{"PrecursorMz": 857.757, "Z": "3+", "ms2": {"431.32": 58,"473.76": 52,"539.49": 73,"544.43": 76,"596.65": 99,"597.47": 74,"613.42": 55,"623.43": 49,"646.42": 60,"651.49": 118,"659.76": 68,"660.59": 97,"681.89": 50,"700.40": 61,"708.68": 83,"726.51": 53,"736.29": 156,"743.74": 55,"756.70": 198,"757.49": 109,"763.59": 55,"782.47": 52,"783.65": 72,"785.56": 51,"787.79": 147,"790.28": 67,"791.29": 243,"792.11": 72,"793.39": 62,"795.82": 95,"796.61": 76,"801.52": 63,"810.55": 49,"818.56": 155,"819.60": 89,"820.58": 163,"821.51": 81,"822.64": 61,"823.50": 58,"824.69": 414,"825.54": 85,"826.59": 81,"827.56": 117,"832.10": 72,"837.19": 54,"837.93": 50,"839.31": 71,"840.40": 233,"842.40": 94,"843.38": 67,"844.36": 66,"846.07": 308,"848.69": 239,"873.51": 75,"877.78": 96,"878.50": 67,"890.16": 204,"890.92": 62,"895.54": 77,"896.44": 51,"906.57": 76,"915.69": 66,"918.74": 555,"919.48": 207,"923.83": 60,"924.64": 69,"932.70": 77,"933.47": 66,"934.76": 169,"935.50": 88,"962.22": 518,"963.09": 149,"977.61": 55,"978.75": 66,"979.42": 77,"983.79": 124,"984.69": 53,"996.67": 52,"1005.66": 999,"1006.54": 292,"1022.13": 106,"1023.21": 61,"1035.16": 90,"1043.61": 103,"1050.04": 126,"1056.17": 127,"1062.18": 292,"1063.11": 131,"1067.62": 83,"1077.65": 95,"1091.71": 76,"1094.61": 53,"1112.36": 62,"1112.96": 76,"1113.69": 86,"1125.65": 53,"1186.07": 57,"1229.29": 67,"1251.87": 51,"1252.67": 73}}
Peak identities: 646.42: y12^2, 708.68: y21^3, 791.29: y23^3, 793.39: b8, 795.82: y15^2, 818.56: y8, 819.60: y8 M+1, 824.69: y16^2, 877.78: b17^2, 890.16: y17^2, 918.74: y18^2, 962.22: y19^2, 1005.66: y20^2, 1062.18: y21^2, 1077.65: y10, 1186.07: y23^2
Suggested sequence: ISFTLSSGMGNNAVDMKPSASTLSR
Chance of being right: 99%
Elemental formula: C107H179N31O38S2
Monoisotopic mass: 2570.2469 Da
Bonds covered: 11 of 24
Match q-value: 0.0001
Measured neutral mass: 2570.249 Da
Residues whose order the peaks leave open: I1-S2, F3-T4, N11-A13, V14-D15, M16-K17, P18-R25

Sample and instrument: The sample derives from Magallana gigas. Conditions of this sample: material: gill mitochondria; extract: phosphoprotein-enriched mitochondrial proteins. Cleavage enzyme: trypsin. Fragment masses are of low resolution, good to about 0.5 m/z.